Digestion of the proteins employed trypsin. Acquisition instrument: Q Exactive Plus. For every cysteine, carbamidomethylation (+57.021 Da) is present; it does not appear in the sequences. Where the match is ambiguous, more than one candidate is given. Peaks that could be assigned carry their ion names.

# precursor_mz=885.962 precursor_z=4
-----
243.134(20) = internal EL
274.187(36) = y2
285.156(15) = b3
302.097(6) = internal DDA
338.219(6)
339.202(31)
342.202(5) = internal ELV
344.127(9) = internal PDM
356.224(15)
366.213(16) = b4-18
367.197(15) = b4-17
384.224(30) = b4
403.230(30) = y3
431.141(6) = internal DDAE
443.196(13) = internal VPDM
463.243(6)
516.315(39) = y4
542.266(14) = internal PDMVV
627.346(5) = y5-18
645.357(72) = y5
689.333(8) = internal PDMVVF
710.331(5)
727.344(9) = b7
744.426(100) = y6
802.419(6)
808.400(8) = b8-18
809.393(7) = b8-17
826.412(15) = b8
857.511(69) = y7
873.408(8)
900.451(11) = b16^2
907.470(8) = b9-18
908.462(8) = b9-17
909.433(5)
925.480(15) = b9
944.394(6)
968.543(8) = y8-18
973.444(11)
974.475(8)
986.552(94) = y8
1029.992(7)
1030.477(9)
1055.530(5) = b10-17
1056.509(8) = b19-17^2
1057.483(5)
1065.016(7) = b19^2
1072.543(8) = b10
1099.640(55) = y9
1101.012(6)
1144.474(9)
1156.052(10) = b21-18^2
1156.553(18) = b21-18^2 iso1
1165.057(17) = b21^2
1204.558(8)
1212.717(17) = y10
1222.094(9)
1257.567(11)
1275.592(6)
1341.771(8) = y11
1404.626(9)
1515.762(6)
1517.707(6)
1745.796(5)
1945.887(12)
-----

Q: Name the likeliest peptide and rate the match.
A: QVGVPDMVVFLNKEDQVDDAELLELVELEVR
Certainty: very strong
Lower-ranked matches: none

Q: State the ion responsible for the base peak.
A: m/z: 744.426 | Ion: y6 | Description: the last 6 residues (VELEVR), charge 1+

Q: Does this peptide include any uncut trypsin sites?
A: After K13; 1 in total.

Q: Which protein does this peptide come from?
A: Elongation factor Tu, chloroplastic (TUFA, P17745), residues 192 to 222 (shared; other genes: 2).

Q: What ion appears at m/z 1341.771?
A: The ion observed at m/z 1341.771 is y11. It represents the last 11 residues (ELLELVELEVR), charge 1+.